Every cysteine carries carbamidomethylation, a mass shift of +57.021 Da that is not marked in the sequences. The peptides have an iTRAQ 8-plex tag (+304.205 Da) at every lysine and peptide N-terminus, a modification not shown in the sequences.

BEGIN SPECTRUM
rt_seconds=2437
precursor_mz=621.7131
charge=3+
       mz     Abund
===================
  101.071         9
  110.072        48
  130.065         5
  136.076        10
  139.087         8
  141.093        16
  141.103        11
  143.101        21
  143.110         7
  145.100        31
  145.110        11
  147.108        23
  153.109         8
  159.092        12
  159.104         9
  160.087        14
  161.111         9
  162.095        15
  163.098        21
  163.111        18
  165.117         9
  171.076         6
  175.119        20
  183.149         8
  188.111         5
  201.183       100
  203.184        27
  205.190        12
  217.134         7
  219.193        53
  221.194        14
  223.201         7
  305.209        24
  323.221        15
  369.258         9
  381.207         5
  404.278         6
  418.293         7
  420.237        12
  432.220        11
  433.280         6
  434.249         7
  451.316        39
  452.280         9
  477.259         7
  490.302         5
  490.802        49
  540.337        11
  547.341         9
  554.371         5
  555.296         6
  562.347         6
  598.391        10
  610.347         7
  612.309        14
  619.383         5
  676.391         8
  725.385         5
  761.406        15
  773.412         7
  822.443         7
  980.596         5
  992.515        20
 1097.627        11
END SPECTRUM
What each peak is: 451.32: y1; 598.39: y2; 369.26: b1^2; 980.60: b4; 490.80: b4^2; 540.34: b5^2; 555.30: y7-NH3^2; 159.09: imm. W; 305.21: intact tag
Match: KGADVWFK
Assignment confidence: 0.99
Other possibilities: none found
Molecular formula: C67[13C]21H139N20[15N]3O20
Calculated mass: 1862.1182 Da
Error: -0.4 ppm
Matched intensity: 18%
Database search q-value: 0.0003
Source protein: Protein S100-A8 (S100A8, P05109)
Residues: 49-56
Residues the ladder does not order: G2-D4

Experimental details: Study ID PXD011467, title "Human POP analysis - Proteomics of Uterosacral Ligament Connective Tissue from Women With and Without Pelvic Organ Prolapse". The material is from Homo sapiens. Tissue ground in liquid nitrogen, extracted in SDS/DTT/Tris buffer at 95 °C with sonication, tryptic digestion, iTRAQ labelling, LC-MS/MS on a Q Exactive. Sample conditions: material: uterosacral ligament connective tissue. Digestion of the proteins employed trypsin. The instrument was Q Exactive.